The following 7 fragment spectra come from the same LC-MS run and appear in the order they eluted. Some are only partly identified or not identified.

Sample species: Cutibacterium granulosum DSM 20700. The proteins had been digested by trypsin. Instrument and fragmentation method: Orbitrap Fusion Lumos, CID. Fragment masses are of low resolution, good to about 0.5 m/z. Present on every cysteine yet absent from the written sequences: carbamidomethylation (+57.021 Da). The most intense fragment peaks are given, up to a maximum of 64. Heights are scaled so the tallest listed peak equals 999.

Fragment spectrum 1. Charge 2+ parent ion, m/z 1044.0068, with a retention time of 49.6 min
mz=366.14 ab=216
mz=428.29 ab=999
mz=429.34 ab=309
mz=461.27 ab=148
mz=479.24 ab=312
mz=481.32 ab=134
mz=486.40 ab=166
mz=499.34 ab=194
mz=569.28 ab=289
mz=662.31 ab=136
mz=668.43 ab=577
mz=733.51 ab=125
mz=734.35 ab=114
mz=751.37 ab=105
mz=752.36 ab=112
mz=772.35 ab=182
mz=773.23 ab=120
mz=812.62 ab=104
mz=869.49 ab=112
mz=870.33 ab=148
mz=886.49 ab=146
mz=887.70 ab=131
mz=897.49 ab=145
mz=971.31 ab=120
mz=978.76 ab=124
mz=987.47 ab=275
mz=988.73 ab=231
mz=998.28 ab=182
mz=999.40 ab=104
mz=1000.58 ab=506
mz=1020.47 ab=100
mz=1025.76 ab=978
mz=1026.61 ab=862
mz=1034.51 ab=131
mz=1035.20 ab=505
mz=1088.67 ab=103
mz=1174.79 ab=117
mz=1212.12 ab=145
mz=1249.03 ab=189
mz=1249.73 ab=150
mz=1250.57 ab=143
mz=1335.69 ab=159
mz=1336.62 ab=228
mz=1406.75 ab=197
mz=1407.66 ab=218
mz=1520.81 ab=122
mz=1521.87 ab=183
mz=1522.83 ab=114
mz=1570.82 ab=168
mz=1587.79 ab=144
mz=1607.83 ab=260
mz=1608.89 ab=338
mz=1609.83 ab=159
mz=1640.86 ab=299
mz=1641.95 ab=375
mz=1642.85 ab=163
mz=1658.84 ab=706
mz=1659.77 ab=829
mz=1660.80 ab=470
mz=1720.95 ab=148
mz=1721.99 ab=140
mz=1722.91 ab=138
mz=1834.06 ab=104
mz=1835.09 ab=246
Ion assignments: y4 = 428.29 | y5 +A = 499.34 | y7 +CL = 772.35 | y8 +N = 886.49 | y9 +T = 987.47 | y10 +T = 1088.67 | y12 +SC = 1335.69 | y12^2 = 668.43 | y13 +A = 1406.75 | y14 +N = 1520.81 | y15 +S = 1607.83 | y16 +I = 1720.95 | y17 +I = 1834.06 | b3 +HN(deam)I = 366.14 | b4 +I = 479.24 | b7 +SNA = 751.37 | b9 +SC = 998.28 | b14 = 1587.79 | b15 +A = 1658.84 | y5-H2O = 481.32 | b4-H2O = 461.27 | b6-H2O = 662.31 | b7-H2O = 733.51 | b14-NH3 = 1570.82 | b15-H2O = 1640.86 | precursor-H2O^2 = 1034.51 | y4 isotope = 429.34 | b9 isotope = 999.40 | b15 isotope = 1659.77 | y16 isotope = 1721.99
Proposed peptide: HN(deam)IISNASCTTNCLAPLAK picked at isotope +1
Assignment confidence: 90%

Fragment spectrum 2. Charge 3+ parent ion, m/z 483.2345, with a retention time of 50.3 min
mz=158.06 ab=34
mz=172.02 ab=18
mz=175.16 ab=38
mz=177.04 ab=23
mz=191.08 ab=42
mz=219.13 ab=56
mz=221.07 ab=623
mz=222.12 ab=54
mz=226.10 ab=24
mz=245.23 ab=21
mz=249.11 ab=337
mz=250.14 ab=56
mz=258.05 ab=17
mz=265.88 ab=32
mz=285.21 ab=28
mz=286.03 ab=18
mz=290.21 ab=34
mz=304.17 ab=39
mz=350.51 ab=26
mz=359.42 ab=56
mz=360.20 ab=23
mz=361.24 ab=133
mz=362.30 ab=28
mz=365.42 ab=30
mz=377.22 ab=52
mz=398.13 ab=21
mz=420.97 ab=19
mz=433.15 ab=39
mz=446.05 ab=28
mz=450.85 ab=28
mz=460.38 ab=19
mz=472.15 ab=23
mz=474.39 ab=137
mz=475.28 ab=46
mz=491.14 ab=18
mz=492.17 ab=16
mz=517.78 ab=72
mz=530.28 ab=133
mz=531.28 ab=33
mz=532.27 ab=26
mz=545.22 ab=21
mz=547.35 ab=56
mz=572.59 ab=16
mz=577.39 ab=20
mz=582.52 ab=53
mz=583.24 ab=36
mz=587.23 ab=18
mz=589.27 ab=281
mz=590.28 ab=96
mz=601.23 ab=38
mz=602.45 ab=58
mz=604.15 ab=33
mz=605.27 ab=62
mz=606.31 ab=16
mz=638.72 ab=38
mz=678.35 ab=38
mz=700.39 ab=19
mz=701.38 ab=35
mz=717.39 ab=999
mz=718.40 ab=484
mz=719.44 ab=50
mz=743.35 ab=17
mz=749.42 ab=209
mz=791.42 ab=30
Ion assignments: y1 +R = 175.16 | y2 +E = 304.17 | y3 +E = 433.15 | y4 +P = 530.28 | y5 +A = 601.23 | y10^2 = 602.45 | b2 +PF = 245.23 | b5 +DMI = 604.15 | y4 isotope = 531.28
Proposed peptide: PFDMIDKAPEER
Assignment confidence: 90%

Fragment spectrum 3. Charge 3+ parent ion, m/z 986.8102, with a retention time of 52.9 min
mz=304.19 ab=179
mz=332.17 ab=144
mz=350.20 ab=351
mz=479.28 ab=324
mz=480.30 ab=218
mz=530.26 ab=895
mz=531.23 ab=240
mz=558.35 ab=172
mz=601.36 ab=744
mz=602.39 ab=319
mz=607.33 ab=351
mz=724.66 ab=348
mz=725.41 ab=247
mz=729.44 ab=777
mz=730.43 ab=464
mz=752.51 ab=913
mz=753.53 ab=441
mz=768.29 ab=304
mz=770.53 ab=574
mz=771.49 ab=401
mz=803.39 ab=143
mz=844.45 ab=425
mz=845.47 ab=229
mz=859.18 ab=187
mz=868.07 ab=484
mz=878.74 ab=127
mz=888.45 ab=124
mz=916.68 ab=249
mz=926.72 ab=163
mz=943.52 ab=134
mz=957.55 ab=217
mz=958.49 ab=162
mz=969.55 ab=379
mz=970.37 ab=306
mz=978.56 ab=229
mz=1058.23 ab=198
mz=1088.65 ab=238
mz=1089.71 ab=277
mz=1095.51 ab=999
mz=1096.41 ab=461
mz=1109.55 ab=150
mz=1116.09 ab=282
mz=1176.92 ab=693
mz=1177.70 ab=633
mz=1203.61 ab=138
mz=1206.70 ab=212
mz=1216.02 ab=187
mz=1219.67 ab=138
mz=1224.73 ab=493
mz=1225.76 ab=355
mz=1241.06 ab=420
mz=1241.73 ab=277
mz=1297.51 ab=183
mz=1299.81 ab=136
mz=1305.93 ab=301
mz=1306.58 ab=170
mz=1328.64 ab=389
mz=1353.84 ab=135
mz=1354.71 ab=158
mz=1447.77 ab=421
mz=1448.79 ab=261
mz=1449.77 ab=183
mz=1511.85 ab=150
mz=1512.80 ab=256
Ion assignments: y2 +ER = 304.19 | y4 +PE = 530.26 | y5 +A = 601.36 | y6 +K = 729.44 | y7 +D = 844.45 | y8 +I = 957.55 | y9 +M = 1088.65 | y10 +D = 1203.61 | y12 +PF = 1447.77 | y12^2 = 724.66 | y13^2 +S = 768.29 | y14^2 +A = 803.39 | y15^2 +E = 868.07 | y20^2 = 1176.92 | y21^2 +K = 1241.06 | b3 +VLH = 350.20 | b4 +E = 479.28 | b5 +K = 607.33 | b6 +Y = 770.53 | b9 +PEL = 1109.55 | b10 +N(deam) = 1224.73 | b11 +E = 1353.84 | b13 +AS = 1511.85 | b15^2 +PF = 878.74 | b18^2 +DMI = 1058.23 | y15-H2O^2 = 859.18 | b3-H2O = 332.17 | b8-H2O = 978.56 | y4 isotope = 531.23 | y5 isotope = 602.39 | y6 isotope = 730.43 | y7 isotope = 845.47 | y8 isotope = 958.49 | b10 isotope = 1225.76 | y12 isotope = 1448.79
Proposed peptide: VLHEKYPELN(deam)EASPFDMIDKAPEER
Assignment confidence: 98%

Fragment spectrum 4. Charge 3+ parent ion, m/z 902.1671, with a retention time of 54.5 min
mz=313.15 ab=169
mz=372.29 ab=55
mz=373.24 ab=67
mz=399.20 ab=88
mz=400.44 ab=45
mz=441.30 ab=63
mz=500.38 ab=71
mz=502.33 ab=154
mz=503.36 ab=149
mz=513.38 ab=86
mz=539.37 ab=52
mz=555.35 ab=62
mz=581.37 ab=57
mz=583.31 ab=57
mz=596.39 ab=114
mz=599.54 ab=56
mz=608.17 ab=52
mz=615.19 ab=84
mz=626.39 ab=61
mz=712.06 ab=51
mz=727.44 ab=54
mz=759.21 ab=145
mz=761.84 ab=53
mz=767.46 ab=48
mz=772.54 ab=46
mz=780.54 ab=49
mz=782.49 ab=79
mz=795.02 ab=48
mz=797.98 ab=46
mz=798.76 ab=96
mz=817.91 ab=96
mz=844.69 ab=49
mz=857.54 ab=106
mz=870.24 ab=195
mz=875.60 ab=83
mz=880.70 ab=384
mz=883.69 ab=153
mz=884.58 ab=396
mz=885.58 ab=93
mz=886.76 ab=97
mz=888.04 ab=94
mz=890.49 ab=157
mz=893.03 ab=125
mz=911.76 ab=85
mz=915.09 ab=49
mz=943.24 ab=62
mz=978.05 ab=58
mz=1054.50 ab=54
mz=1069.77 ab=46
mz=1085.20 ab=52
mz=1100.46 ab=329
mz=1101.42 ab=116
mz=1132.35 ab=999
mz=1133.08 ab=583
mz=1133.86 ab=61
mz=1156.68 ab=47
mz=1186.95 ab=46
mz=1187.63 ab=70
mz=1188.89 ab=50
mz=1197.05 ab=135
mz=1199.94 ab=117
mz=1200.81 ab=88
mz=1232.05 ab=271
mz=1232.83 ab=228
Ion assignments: y3 +PTR = 373.24 | y5 +PR = 626.39 | y10^2 = 583.31 | y15^2 = 893.03 | y17^2 +VA = 978.05 | y20^2 +PVI = 1132.35 | y21^2 +K = 1197.05 | y22^2 +A = 1232.05 | b3 +LQA = 313.15 | b4 +K = 441.30
Proposed peptide: LQAKPVIVATQ(deam)M(ox)LESMIHAPRPTR
Assignment confidence: 45%
Lower-ranked matches: LQAKPVIVATQM(ox)LESMIHAPRPTR picked at isotope +1 - 20%; LQAKPVIVATQ(deam)MLESM(ox)IHAPRPTR - 15%; other - 20%

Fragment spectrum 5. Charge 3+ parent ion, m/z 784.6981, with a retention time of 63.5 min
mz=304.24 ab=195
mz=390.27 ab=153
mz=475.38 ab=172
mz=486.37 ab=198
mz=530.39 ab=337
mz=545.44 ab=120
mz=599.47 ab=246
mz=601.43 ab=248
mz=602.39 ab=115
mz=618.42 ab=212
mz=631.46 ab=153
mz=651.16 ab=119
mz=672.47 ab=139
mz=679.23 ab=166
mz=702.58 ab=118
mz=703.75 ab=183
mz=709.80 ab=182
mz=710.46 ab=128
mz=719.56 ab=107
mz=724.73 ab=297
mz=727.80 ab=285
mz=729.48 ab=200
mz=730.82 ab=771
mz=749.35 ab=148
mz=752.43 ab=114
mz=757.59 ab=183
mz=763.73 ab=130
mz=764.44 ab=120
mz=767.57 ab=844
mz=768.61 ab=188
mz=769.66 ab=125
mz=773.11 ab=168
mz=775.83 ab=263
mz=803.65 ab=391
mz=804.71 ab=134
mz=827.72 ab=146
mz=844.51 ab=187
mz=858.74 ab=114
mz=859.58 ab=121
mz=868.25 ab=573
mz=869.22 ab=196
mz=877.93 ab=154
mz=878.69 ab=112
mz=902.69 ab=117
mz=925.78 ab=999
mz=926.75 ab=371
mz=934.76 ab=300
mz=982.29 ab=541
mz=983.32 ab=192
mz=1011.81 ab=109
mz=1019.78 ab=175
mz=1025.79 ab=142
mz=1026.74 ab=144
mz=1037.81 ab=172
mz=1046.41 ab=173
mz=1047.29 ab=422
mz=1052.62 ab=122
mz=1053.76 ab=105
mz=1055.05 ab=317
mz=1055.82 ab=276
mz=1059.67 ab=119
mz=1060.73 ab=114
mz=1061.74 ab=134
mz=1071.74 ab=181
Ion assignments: y2 +ER = 304.24 | y4 +PE = 530.39 | y5 +A = 601.43 | y6 +K = 729.48 | y7 +D = 844.51 | y14^2 = 803.65 | y15^2 +E = 868.25 | y16^2 +N(deam) = 925.78 | y17^2 +L = 982.29 | y19^3 +PE = 730.82 | b3 +YPE = 390.27 | b5 +LN(deam) = 618.42 | a4 = 475.38
Proposed peptide: YPELN(deam)EASPFDMIDKAPEER
Assignment confidence: 80%
Lower-ranked matches: other - 20%

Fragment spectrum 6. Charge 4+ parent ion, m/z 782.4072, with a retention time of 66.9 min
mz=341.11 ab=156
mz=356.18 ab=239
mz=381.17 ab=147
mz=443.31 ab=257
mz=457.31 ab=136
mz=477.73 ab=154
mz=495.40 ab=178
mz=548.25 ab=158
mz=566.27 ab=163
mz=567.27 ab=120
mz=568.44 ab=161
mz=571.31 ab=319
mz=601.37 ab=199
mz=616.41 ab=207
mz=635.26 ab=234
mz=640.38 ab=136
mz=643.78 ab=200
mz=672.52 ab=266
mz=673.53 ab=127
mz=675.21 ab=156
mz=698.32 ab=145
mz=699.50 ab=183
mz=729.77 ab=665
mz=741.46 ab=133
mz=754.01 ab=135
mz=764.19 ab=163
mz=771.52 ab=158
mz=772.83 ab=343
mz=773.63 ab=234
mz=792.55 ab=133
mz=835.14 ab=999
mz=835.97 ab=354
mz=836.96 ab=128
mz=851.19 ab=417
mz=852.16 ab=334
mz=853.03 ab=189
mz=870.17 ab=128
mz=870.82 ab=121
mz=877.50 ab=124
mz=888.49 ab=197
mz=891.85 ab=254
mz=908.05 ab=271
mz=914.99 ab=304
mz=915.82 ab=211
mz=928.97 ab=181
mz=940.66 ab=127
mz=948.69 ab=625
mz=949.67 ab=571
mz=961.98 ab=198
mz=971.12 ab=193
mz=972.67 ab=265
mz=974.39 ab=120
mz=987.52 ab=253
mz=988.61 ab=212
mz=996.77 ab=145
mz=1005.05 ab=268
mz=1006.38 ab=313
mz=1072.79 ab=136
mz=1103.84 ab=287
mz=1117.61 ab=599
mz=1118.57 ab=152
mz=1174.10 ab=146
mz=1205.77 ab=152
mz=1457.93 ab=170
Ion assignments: y16^2 = 835.14 | y17^2 +L = 891.85 | y18^2 +N = 948.69 | y27^3 = 961.98 | b3 +IEL = 356.18 | b4 +S = 443.31 | b5 +Q = 571.31 | b6 +T = 672.52 | b8 +SE = 888.49 | b10 +TQ = 1117.61 | b13 +INL = 1457.93 | b7-H2O = 741.46 | y19^2 or y28^3 = 1005.05 | b6 isotope = 673.53 | b10 isotope = 1118.57
Proposed peptide: IELSQTSETQINLPYITAGSAGPLHLDEK picked at isotope +1
Assignment confidence: 90%

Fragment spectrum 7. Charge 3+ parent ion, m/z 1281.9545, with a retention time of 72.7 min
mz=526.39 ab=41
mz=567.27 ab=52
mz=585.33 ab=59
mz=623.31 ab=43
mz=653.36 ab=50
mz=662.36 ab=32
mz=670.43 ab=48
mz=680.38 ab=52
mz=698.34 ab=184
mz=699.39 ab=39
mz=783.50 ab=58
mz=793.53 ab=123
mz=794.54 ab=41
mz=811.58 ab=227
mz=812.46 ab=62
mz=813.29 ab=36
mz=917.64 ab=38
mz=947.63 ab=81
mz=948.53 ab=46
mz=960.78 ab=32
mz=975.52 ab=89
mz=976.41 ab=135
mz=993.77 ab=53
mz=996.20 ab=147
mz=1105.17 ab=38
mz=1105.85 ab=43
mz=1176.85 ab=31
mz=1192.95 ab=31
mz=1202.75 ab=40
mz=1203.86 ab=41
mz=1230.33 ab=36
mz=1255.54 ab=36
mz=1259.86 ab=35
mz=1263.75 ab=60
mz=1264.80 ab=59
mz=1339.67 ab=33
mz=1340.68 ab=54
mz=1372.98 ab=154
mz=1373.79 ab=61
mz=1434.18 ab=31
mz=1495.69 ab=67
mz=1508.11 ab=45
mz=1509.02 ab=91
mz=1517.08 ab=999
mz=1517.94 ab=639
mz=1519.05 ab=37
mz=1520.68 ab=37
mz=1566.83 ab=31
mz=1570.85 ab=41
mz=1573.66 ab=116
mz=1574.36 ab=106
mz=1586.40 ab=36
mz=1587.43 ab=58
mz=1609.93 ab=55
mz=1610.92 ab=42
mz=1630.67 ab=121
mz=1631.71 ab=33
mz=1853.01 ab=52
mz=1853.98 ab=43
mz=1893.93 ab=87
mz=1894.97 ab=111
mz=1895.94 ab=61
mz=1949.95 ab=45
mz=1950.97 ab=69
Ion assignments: y13 = 1495.69 | y17 = 1893.93 | y17^2 = 947.63 | y18^2 +P = 996.20 | y28^2 = 1517.08 | y29^2 +I = 1573.66 | y30^2 +L = 1630.67 | b6 = 585.33 | b7 +L = 698.34 | b8 +I = 811.58 | b19 = 1950.97 | b19^2 = 976.41 | b6-H2O = 567.27 | b7-H2O = 680.38 | b8-H2O = 793.53 | a7 = 670.43 | a8 = 783.50 | b7 isotope = 699.39 | b8 isotope = 812.46 | y17 isotope = 1894.97
Proposed peptide: N(deam)GIGELLIPEN(deam)EPGSSIMPGKVNPTQCEAMTMVATR
Assignment confidence: 50%
Lower-ranked matches: N(deam)GIGELLIPENEPGSSIMPGKVN(deam)PTQCEAMTMVATR - 20%; N(deam)GIGELLIPENEPGSSIMPGKVNPTQCEAMTMVATR picked at isotope +1 - 15%; other - 15%